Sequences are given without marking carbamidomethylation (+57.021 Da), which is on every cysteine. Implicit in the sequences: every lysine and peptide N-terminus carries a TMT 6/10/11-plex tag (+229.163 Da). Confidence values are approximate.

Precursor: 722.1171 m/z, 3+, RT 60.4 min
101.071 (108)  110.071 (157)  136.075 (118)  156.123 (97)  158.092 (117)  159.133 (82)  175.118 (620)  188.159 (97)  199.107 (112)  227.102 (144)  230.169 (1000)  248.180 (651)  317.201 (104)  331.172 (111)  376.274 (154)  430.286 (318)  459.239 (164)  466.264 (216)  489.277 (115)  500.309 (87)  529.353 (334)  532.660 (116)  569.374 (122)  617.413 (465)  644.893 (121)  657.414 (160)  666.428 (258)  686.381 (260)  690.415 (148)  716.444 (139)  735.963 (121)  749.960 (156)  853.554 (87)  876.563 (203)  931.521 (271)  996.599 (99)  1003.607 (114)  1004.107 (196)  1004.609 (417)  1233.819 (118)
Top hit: NDKDKPLPPLLAR (99%)
Calculated mass: 2163.3348 Da
Mass error: -2.5 ppm
Cleavages seen: 6 of 12
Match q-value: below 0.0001
Protein match: Chromodomain-helicase-DNA-binding protein 4 (Chd4, Q6PDQ2)
Location: 1387-1399
Ion assignments: tag ion (230.169) | y1 (175.118) | y9^2 (617.413) | b4 (931.521) | y6 (666.428) | b4^2 (466.264) | y8 (876.563) | b2 (459.239) | b7^2 (749.960) | precursor-NH3^3 (716.444) | y5 (569.374) | b5^2 (644.893) | y9 (1233.819) | y1-NH3 (158.092) | y11^2 (853.554)

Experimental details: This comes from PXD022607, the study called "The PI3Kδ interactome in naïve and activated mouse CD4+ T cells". The origin of the sample is Mus musculus. The enzyme used for digestion was trypsin. Run on Q Exactive Plus, fragmented with HCD.